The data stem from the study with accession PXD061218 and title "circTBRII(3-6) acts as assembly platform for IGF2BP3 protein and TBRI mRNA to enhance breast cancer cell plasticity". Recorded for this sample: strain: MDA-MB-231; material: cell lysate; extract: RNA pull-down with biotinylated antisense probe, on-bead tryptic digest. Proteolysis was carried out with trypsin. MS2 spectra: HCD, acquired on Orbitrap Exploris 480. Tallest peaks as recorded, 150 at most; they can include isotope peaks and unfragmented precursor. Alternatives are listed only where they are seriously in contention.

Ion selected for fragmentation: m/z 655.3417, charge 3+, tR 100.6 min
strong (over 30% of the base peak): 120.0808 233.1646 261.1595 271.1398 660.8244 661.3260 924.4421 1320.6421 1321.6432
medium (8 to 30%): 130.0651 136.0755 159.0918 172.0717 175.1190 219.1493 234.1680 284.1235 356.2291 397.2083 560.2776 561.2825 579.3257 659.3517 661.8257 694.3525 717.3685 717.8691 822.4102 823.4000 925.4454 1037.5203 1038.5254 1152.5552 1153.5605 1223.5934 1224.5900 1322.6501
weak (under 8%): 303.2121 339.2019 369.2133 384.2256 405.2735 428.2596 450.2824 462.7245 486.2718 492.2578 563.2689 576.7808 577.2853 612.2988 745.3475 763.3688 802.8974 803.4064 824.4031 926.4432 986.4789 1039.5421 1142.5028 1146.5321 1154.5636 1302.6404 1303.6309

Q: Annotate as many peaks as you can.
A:
175.1190	y1
303.2121	y2
450.2824	y3
579.3257	y4
694.3525	y5
823.4000	y6
924.4421	y7
462.7245	y7^2
1037.5203	y8
1152.5552	y9
576.7808	y9^2
1223.5934	y10
612.2988	y10^2
1320.6421	y11
660.8244	y11^2
717.3685	y12^2
802.8974	y14^2
261.1595	b2
1302.6404	y11-18
233.1646	a2
172.0717	int(GN)
271.1398	int(VGN)
284.1235	int(PAD)
384.2256	int(VGNL)
397.2083	int(LPAD)
120.0808	imm. F
234.1680	a2 iso1
577.2853	y9^2 iso1
661.3260	y11^2 iso1
661.8257	y11^2 iso2
717.8691	y12^2 iso1
803.4064	y14^2 iso1
824.4031	y6 iso1
925.4454	y7 iso1
926.4432	y7 iso2
1038.5254	y8 iso1
1153.5605	y9 iso1
1154.5636	y9 iso2
1224.5900	y10 iso1
1321.6432	y11 iso1
1322.6501	y11 iso2

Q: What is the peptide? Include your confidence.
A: LFVGNLPADITEDEFKR 0.99